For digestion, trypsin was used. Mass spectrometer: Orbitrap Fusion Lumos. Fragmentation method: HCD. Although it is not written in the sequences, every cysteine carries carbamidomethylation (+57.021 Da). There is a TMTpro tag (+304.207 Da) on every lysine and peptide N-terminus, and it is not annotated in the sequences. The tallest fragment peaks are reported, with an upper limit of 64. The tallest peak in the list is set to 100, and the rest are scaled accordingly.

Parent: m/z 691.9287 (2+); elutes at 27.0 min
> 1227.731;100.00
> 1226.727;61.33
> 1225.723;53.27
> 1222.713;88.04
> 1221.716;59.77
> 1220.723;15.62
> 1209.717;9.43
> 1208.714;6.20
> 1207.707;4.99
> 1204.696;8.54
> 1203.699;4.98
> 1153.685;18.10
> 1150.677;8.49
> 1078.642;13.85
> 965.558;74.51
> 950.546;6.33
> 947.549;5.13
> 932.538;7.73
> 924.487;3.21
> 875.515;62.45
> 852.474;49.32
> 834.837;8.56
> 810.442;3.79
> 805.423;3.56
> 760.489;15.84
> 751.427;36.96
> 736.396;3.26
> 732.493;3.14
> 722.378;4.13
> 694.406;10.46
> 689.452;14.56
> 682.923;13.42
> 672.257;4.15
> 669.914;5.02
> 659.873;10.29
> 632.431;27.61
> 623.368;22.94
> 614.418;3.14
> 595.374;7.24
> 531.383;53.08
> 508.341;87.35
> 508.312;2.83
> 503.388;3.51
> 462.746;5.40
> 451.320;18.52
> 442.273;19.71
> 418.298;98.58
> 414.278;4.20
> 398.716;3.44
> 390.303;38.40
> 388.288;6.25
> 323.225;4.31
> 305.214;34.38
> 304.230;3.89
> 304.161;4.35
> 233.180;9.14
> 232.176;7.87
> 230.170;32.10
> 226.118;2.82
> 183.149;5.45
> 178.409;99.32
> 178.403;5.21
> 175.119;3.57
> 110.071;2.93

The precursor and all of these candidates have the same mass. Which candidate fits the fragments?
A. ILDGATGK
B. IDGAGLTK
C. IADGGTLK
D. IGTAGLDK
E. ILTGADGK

Choice E (ILTGADGK). b and y ions matched: 8 for A, 4 for B, 4 for C, 4 for D and 14 for E.

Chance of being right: 99%
Marked peaks:
- cleaved tag, 305.21
- a1, 390.30
- b1, 418.30
- y1, 451.32
- a2, 503.39
- y2, 508.34
- b2, 531.38
- b3-H2O, 614.42
- y3, 623.37
- b3, 632.43
- prec-H2O 2+, 682.92
- b4, 689.45
- y4, 694.41
- a5, 732.49
- y5, 751.43
- b5, 760.49
- y6, 852.47
- b6, 875.52
- b7, 932.54
- y7-H2O, 947.55
- y7, 965.56